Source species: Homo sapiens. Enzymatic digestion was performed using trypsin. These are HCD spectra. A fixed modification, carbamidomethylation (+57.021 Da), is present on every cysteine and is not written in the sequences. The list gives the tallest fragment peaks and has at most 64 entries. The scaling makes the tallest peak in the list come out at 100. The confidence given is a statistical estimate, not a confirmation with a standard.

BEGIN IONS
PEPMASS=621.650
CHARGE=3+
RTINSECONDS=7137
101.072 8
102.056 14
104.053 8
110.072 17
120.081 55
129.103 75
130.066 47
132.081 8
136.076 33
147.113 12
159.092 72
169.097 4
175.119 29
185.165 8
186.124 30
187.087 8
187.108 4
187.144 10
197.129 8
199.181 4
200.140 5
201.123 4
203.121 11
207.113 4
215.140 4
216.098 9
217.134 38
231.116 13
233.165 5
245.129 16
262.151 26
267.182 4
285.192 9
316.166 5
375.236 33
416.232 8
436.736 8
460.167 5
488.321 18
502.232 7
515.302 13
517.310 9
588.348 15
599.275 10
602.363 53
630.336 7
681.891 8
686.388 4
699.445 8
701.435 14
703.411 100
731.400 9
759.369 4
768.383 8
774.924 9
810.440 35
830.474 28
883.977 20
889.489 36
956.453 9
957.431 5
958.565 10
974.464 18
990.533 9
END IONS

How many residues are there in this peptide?
Peptide length = 16 residues.

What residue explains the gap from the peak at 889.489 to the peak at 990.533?
The residue mass of threonine (T) is 101.048, which matches the gap of 101.044.

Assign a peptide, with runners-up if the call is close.
1) GKVMVDENTWTNLLSR 0.90

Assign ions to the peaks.
| m/z | ion |
|---|---|
| 175.119 | y1 +R |
| 262.151 | y2 +S |
| 375.236 | y3 +L |
| 488.321 | y4 +L |
| 602.363 | y5 +N |
| 703.411 | y6 +T |
| 889.489 | y7 +W |
| 990.533 | y8 +T |
| 186.124 | b2 +GK |
| 285.192 | b3 +V |
| 416.232 | b4 +M |
| 515.302 | b5 +V |
| 759.369 | b7 +DE |
| 974.464 | b9 +NT |
| 686.388 | y6-NH3 |
| 436.736 | y7-NH3 2+ |
| 169.097 | b2-NH3 |
| 267.182 | b3-H2O |
| 956.453 | b9-H2O |
| 957.431 | b9-NH3 |
| 201.123 | internal LS |
| 203.121 | internal VM-CO |
| 216.098 | internal NT |
| 231.116 | internal VM |
| 460.167 | internal DENT |
| 102.056 | imm E |
| 104.053 | imm M |
| 159.092 | imm W |
Probably co-isolated: PFAADLYQKELATLQR, charge 3, m/z 622.00; its peaks: b2 245.129, b3 316.166, b5 502.232, y4 517.310, y5 588.348, y6 701.435, y7 830.474, y8 958.565